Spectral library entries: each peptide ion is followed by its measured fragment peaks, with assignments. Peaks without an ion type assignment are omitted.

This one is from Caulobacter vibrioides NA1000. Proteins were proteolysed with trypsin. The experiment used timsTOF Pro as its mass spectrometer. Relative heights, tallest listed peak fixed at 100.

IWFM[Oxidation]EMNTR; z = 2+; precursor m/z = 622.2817
```text
272.174 18 a_2
300.171 7 b_2
373.180 3 y_3-NH3
447.238 8 b_3
472.699 4 y_7++
521.250 10 y_4
557.220 4 y_8-NH3++
594.273 5 b_4
632.286 4 y_5-H2O
650.294 40 y_5
733.326 30 y_6-CH4SO
797.327 37 y_6
880.398 71 y_7-CH4SO
926.377 4 y_7-H2O
944.400 100 y_7
1066.481 3 y_8-CH4SO
1067.481 4 y_8-CH4SO isotope
1130.485 4 y_8
1131.491 4 y_8 isotope
1243.555 19 precursor
```
Estimated confidence: 0.99

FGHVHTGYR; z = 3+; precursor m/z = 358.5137
```text
237.132 12 internal HV
294.154 20 internal GHV
321.156 7 y_2-NH3
324.147 4 b_3-H2O
338.181 19 y_2
342.156 23 b_3
378.178 8 y_3-NH3
395.202 62 y_3
459.199 4 internal HTGY
478.244 7 y_4-H2O
479.225 19 y_4-NH3
496.251 61 y_4
615.301 22 y_5-H2O
616.285 43 y_5-NH3
633.311 100 y_5
714.371 4 y_6-H2O
732.378 53 y_6
```
Estimated confidence: 0.99

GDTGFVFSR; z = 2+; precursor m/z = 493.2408
```text
245.125 12 y_2-NH3
262.148 5 y_2
313.113 6 b_4-H2O
409.219 59 y_3
491.260 17 y_4-NH3
508.290 80 y_4
655.358 70 y_5
694.358 6 y_6-H2O
712.381 100 y_6
795.423 12 y_7-H2O
813.436 28 y_7
```
Estimated confidence: 0.99